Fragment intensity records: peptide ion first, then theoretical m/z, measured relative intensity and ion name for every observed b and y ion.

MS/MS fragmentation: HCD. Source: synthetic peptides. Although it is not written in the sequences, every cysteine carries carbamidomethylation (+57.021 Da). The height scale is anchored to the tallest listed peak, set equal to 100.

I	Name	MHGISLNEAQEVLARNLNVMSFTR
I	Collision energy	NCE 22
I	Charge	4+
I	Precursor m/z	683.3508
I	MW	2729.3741
Mass|abundance|label
321.157|8|y5 2+
423.235|7|y3
427.713|11|y7 2+
441.711|43|b8 2+
477.229|34|b9 2+
510.267|40|y4
541.258|36|b10 2+
593.317|19|y15 3+
605.780|52|b11 2+
619.327|18|y10 2+
639.328|10|b6
641.308|61|y5
654.846|70|y11 2+
664.342|61|b18 3+
697.365|40|b19 3+
711.388|92|y12 2+
740.376|20|y6
747.375|11|b14 2+
753.371|21|b7
760.922|71|y13 2+
825.425|100|b15 2+
825.443|100|y14 2+
854.419|27|y7
882.414|39|b8
882.446|39|b16 2+
889.473|70|y15 2+
924.991|23|y16 2+
938.989|14|b17 2+
953.451|18|b9
996.010|23|b18 2+
1081.546|11|y9

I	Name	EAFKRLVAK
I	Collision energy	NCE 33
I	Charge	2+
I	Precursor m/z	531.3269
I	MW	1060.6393
Mass|abundance|label
147.113|100|y1
201.087|36|b2
218.150|97|y2
317.218|11|y3
348.155|4|b3
357.753|6|y6 2+
373.221|4|b6 2+
430.302|11|y4
431.287|64|y7 2+
458.274|33|b8 2+
466.806|70|y8 2+
586.404|49|y5
632.352|19|b5
714.498|60|y6
745.436|24|b6
844.504|65|b7
861.567|79|y7
915.541|76|b8

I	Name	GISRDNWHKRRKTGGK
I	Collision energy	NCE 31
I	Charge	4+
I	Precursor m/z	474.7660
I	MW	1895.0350
Mass|abundance|label
147.113|11|y1
171.113|11|b2
456.597|62|y11 3+
469.589|8|b11 3+
529.273|42|b5
534.331|13|y9 2+
564.977|13|b14 3+
575.984|100|y14 3+
583.984|72|b15 3+
627.371|10|y10 2+
741.905|6|y12 2+

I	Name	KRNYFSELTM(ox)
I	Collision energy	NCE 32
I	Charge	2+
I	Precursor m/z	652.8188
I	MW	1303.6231
Mass|abundance|label
166.053|93|y1
267.101|100|y2
285.203|3|b2
355.193|1|b5 2+
380.185|9|y3
398.709|2|b6 2+
399.246|3|b3
463.230|21|b7 2+
509.228|1|y4
519.772|19|b8 2+
562.310|8|b4
570.296|12|b9 2+
596.260|2|y5
709.378|21|b5
796.410|9|b6
925.453|87|b7
1038.537|57|b8
1139.584|19|b9
1176.535|1|y9

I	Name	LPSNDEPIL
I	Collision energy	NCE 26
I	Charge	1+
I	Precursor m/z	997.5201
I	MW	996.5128
Mass|abundance|label
211.144|12|b2
245.186|2|y2
342.239|22|y3
412.219|6|b4
471.281|3|y4
527.246|15|b5
656.289|100|b6
700.351|2|y6
753.341|12|b7
866.425|41|b8
884.436|18|y8

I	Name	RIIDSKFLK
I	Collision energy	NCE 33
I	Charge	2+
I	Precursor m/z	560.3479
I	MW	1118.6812
Mass|abundance|label
147.113|100|y1
260.197|51|y2
270.192|5|b2
357.219|4|b6 2+
383.277|10|b3
407.265|22|y3
430.753|45|b7 2+
487.295|39|b8 2+
498.303|87|b4
585.336|27|b5
622.392|23|y5
713.430|81|b6
850.503|6|y7
860.499|53|b7
973.583|47|b8

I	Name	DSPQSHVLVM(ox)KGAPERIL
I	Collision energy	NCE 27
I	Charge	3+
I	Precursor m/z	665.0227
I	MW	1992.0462
Mass|abundance|label
132.102|20|y1
203.066|19|b2
245.186|6|y2
314.195|11|y5 2+
401.287|5|y3
442.272|20|y8 2+
515.789|33|y9 2+
555.766|4|b10 2+
565.324|18|y10 2+
619.814|8|b11 2+
621.866|16|y11 2+
627.382|100|y5
648.324|15|b12 2+
671.400|11|y12 2+
683.843|22|b13 2+
698.420|16|y6
739.929|18|y13 2+
751.337|11|b7
755.441|98|y7
783.445|39|y14 2+
847.475|17|y15 2+
864.421|15|b8
883.536|23|y8
896.001|37|y16 2+
963.489|29|b9
1030.571|12|y9
1110.525|12|b10

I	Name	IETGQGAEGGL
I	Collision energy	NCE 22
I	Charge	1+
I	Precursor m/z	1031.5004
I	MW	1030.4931
Mass|abundance|label
243.134|1|b2
246.145|1|y3
375.187|3|y4
401.203|1|b4
446.225|2|y5
503.246|23|y6
529.262|30|b5
586.283|14|b6
631.305|15|y7
657.320|52|b7
688.326|37|y8
786.363|100|b8
789.374|96|y9
843.384|38|b9
900.406|40|b10
918.416|9|y10

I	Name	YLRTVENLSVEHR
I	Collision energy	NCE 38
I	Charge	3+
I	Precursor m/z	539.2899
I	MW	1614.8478
Mass|abundance|label
156.593|1|y2 2+
175.119|52|y1
270.648|2|y4 2+
312.178|56|y2
314.164|5|y5 2+
381.711|2|b6 2+
433.256|7|b3
438.732|6|b7 2+
441.220|36|y3
495.274|2|b8 2+
534.303|7|b4
538.790|2|b9 2+
540.289|45|y4
627.321|100|y5
633.372|16|b5
670.357|7|y11 2+
740.405|12|y6
762.414|47|b6
854.448|5|y7
876.457|84|b7
983.490|2|y8
989.541|4|b8
1076.573|2|b9

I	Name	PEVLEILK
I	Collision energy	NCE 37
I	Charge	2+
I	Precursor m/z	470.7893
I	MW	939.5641
Mass|abundance|label
147.113|55|y1
227.103|100|b2
260.197|47|y2
326.171|62|b3
373.281|26|y3
439.255|20|b4
502.324|17|y4
568.298|42|b5
615.408|22|y5
681.382|6|b6
714.476|27|y6
843.519|24|y7

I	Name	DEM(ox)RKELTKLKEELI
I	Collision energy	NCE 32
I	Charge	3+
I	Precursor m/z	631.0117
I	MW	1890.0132
Mass|abundance|label
132.102|100|y1
245.077|25|b2
245.186|51|y2
338.658|4|b5 2+
403.179|31|b6 2+
436.776|5|y7 2+
459.721|20|b7 2+
487.300|9|y8 2+
510.245|8|b8 2+
543.842|4|y9 2+
574.292|35|b9 2+
630.834|77|b10 2+
676.308|7|b5
694.882|18|b11 2+
744.450|18|y6
759.403|17|b12 2+
805.351|12|b6
823.925|41|b13 2+
880.467|42|b14 2+
918.435|7|b7
973.593|8|y8
1019.483|6|b8

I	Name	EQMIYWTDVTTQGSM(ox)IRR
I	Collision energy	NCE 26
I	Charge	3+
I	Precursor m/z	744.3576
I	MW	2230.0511
Mass|abundance|label
175.119|2|y1
258.108|15|b2
389.149|8|b3
502.233|2|b4
533.277|2|y9 2+
582.811|6|y10 2+
640.325|4|y11 2+
690.849|22|y12 2+
735.393|9|y6
783.888|49|y13 2+
865.420|100|y14 2+
921.962|23|y15 2+
987.482|32|y16 2+